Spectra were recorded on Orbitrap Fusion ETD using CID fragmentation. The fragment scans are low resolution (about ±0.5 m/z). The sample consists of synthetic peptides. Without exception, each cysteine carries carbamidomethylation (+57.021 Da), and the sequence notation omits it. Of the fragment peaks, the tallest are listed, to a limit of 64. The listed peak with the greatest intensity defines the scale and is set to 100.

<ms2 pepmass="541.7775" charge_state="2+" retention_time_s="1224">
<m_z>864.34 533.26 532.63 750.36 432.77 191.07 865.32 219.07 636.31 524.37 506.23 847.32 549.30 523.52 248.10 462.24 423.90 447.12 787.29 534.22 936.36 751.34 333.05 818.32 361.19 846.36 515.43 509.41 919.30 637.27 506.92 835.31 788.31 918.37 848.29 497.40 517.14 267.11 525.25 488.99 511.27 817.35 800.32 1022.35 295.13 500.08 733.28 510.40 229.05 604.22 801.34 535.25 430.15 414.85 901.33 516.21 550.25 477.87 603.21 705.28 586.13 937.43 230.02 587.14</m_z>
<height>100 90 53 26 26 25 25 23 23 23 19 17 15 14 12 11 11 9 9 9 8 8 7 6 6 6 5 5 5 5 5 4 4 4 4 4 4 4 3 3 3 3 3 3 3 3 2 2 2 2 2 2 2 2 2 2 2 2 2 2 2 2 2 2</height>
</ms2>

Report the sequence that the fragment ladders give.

Precursor: m/z 541.7775; charge: 2+; neutral mass: 1081.540 Da.

y series read C-terminus first; origin at water plus a proton (19.018):
y2 248.10: +229.08 = a gap that could be D + N, or K/Q + T
y3 361.19: +113.09 = L/I
y4 462.24: +101.05 = T
y5 549.30: +87.06 = S
y6 636.31: +87.01 = S
y7 750.36: +114.05 = N
y8 864.34: +113.98 = N
Step from the final y ion to the whole peptide (MH+): 218.21 = a gap that could be A + F, or A + M(+15.99), or M + S

b ions, from the N-terminus, starting at a proton (1.007):
b2 219.07: +218.06 = a gap that could be A + F, or A + M(+15.99), or M + S
b3 333.05: +113.98 = N
b4 447.12: +114.07 = N
b5 534.22: +87.10 = S
b ion 835.31: +301.09 = a gap that could be D + W
b ion 936.36: +101.05 = T
MH+ - H2O - last b ion: 128.18 = K/Q

These steps get as far as [gap 218.06]NNSSTLT(K/Q), leaving the gaps open. Any L could be I.

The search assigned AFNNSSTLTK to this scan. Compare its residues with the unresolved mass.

218.06 Da is AF, whose residues add up to 218.106.
Calculated mass 1081.540 Da; observed 1081.540 Da.

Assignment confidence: firm
Peak annotations: 864.34 = y8, 533.26 = precursor-H2O^2, 750.36 = y7, 432.77 = y8^2, 191.07 = a2, 865.32 = y8 isotope, 219.07 = b2, 636.31 = y6, 506.23 = y9^2 or a5, 847.32 = y8-NH3, 549.30 = y5, 248.10 = y2, 462.24 = y4, 423.90 = y8-H2O^2, 447.12 = b4, 534.22 = b5, 936.36 = b9, 751.34 = y7 isotope, 333.05 = b3, 818.32 = b8-NH3, 361.19 = y3, 846.36 = y8-H2O, 919.30 = b9-NH3, 637.27 = y6 isotope, 835.31 = b8, 918.37 = b9-H2O, 848.29 = y8-NH3 isotope, 517.14 = b5-NH3, 817.35 = b8-H2O, 733.28 = y7-NH3, 604.22 = b6-NH3, 535.25 = b5 isotope, 430.15 = b4-NH3, 550.25 = y5 isotope, 603.21 = b6-H2O, 705.28 = b7-NH3, 937.43 = b9 isotope